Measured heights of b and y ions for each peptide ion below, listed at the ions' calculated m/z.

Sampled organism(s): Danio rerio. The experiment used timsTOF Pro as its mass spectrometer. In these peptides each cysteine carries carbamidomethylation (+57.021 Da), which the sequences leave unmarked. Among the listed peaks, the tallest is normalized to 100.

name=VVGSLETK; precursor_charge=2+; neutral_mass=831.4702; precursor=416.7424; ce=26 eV
MZ	rel_int [%]	assignment
733.409	100	y7
686.372	9	b7
634.341	85	y6
577.319	25	y5
490.287	42	y4
377.203	58	y3
256.166	50	b3
248.160	94	y2
$$$$

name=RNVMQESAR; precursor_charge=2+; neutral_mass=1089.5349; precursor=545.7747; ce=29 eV
MZ	rel_int [%]	assignment
934.441	31	y8
916.431	21	b8
845.393	9	b7
820.398	100	y7
758.361	50	b6
721.330	8	y6
629.319	21	b5
590.289	39	y5
501.260	64	b4
462.231	21	y4
370.220	44	b3
333.188	19	y3
271.151	48	b2
$$$$

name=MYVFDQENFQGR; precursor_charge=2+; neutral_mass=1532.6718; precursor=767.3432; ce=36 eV
MZ	rel_int [%]	assignment
1402.639	3	y11
1239.575	7	y10
1174.487	3	b9
1140.507	22	y9
1027.419	4	b8
993.438	3	y8
913.376	8	b7
878.411	8	y7
784.333	9	b6
750.353	16	y6
656.275	14	b5
621.310	29	y5
541.248	9	b4
507.267	18	y4
394.180	33	b3
360.199	23	y3
295.111	100	b2
232.140	10	y2
$$$$

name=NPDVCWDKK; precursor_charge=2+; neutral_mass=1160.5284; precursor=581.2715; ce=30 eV
MZ	rel_int [%]	assignment
1047.493	41	y8
950.440	71	y7
887.335	10	b7
835.413	31	y6
772.308	41	b6
736.345	12	y5
586.229	43	b5
576.314	24	y4
426.198	46	b4
390.235	54	y3
327.130	100	b3
275.208	52	y2
$$$$

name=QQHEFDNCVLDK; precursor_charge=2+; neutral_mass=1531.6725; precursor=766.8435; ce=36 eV
MZ	rel_int [%]	assignment
1386.574	35	b11
1276.563	22	y10
1158.463	11	b9
1139.504	23	y9
1010.461	21	y8
899.364	51	b7
863.393	21	y7
785.321	18	b6
748.366	56	y6
670.294	9	b5
634.323	26	y5
523.226	40	b4
474.292	67	y4
394.183	86	b3
375.224	100	y3
262.140	35	y2
257.124	59	b2
$$$$

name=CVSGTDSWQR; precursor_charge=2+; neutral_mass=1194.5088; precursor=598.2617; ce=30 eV
MZ	rel_int [%]	assignment
936.417	100	y8
849.385	16	y7
792.363	56	y6
691.316	21	y5
576.289	32	y4
505.208	18	b5
489.257	82	y3
347.138	72	b3
$$$$